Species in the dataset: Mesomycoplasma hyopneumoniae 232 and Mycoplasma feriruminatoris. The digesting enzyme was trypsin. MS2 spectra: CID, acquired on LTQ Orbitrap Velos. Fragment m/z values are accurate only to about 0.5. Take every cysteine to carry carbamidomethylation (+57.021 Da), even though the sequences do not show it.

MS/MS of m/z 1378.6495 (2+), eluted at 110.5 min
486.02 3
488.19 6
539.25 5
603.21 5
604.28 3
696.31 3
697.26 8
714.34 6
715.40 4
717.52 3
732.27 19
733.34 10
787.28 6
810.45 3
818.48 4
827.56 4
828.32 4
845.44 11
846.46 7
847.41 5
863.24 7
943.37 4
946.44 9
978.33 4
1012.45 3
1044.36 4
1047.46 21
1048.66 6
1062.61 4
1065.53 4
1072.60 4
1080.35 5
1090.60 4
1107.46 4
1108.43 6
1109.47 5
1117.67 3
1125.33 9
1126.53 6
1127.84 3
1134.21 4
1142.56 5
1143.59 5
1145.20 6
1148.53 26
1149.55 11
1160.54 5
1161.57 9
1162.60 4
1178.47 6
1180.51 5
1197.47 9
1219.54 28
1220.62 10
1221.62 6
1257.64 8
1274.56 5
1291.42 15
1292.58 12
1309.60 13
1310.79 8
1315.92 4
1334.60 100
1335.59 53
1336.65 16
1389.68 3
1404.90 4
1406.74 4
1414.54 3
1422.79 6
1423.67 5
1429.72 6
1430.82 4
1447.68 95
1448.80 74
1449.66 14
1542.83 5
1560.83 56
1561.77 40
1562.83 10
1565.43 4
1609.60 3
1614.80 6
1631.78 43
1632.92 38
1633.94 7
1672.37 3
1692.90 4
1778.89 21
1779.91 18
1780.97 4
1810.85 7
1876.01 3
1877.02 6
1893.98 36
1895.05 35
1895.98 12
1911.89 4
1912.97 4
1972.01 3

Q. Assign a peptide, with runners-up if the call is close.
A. SSDNSTSAIDFAIIDATTTIEDDPEK
Match confidence: 90%

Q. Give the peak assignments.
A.
* 488.19 = y4
* 603.21 = y5
* 714.34 = y6-18
* 715.40 = y6-18 M+1
* 732.27 = y6 or b8-18
* 828.32 = y7-17
* 845.44 = y7 or b9-18
* 863.24 = b9
* 946.44 = y8
* 978.33 = b10
* 1047.46 = y9
* 1107.46 = b11-18
* 1108.43 = b11-17
* 1109.47 = b11-17 M+1
* 1125.33 = b11
* 1148.53 = y10
* 1149.55 = y10 M+1
* 1178.47 = b12-18
* 1219.54 = y11
* 1220.62 = y11 M+1
* 1309.60 = b13
* 1310.79 = b13 M+1
* 1334.60 = y12
* 1335.59 = y12 M+1
* 1422.79 = b14
* 1423.67 = b14 M+1
* 1429.72 = y13-18
* 1430.82 = y13-18 M+1
* 1447.68 = y13
* 1448.80 = y13 M+1
* 1542.83 = y14-18
* 1560.83 = y14
* 1561.77 = y14 M+1
* 1614.80 = y15-17
* 1631.78 = y15
* 1632.92 = y15 M+1
* 1778.89 = y16
* 1779.91 = y16 M+1
* 1810.85 = b18
* 1893.98 = y17
* 1895.05 = y17 M+1
* 1911.89 = b19
* 1912.97 = b19 M+1

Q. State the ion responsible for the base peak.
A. m/z 1334.60 is y12: the last 12 residues (DATTTIEDDPEK), charge 1+.

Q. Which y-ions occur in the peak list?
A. y4, y5, y8, y9, y10, y11, y12, y13, y14, y15, y16 and y17.

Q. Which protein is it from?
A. High affinity transport system protein (mhp371, Q600T3, Mesomycoplasma hyopneumoniae), residues 124 to 149.